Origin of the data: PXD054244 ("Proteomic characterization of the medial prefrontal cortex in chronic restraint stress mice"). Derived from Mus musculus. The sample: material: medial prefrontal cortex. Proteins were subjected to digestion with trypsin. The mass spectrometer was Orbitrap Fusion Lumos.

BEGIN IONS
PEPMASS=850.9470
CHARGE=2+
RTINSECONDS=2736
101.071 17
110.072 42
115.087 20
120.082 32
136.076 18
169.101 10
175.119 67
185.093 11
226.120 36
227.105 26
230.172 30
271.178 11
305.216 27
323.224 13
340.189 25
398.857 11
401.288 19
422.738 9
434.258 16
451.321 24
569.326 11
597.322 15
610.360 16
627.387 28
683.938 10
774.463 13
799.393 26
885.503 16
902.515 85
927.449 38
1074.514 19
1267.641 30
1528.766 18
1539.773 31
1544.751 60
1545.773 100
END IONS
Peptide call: [+304.2071]-EYSDQFPEILR, probability 0.99
Modifications: a TMTpro tag on the N-terminus | Formula: C71[13C]7H118N16[15N]2O24 | Calculated monoisotopic mass: 1699.8742 Da | Matched intensity: 57% | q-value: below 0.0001 | From protein: MAGE family member E2 (Magee2, Q52KG3) | Position in protein: 120-130 | Measured neutral mass: 1699.879 Da | Stretches of unproven order: S3-D4, P7-E8
What each peak is: 902.52 y7; 175.12 y1; 927.45 b5; 120.08 imm. F; 1267.64 y10; 627.39 y5; 305.22 whole tag; 227.11 PE internal; 799.39 b4; 340.19 PEI internal; 401.29 y3; 1074.51 b6; 136.08 imm. Y; 101.07 imm. Q; 885.50 y7-17; 434.26 b1; 610.36 y5-17; 597.32 b2; 774.46 y6; 271.18 y2-17; 569.33 a2